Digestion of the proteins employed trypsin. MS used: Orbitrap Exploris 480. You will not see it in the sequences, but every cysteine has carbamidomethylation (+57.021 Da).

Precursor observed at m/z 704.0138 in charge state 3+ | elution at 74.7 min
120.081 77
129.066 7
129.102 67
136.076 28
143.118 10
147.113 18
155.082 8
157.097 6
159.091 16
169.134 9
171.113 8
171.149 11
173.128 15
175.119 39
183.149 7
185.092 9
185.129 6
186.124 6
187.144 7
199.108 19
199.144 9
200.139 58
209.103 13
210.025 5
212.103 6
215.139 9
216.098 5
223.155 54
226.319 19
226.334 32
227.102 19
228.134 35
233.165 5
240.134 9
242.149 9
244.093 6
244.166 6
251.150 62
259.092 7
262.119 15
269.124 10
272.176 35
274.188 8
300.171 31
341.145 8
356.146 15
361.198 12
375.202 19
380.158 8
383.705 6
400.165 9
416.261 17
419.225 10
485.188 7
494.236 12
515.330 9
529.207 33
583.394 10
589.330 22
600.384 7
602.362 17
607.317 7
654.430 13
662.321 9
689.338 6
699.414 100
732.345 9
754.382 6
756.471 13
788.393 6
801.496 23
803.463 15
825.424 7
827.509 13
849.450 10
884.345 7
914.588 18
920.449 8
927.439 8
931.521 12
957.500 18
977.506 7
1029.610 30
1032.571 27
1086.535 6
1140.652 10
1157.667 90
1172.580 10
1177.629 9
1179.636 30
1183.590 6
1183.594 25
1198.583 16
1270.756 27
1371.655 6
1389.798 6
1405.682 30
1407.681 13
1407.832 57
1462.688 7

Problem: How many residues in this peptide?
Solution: It contains 20 residues.

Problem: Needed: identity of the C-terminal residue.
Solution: Arginine, i.e. R.

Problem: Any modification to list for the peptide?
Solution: Modifications to report: none.

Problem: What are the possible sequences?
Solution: WIVPGGGMEPEEEPSVAAVR, 0.99

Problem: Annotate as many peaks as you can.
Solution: 159.091 imm(W), 175.119 y1, 272.176 a2, 274.188 y2, 300.171 b2, 416.261 y4, 515.330 y5, 602.362 y6, 699.414 y7, 927.439 b9, 957.500 y9, 1086.535 y10, 1183.594 y11
Likely also present: HLQDLFAPLVVR, 2+, precursor 704.41. Ions: 251.150 b2, 494.236 b4, 583.394 y5, 607.317 b5, 654.430 y6, 801.496 y7, 825.424 b7, 914.588 y8, 1029.610 y9, 1157.667 y10, 1270.756 y11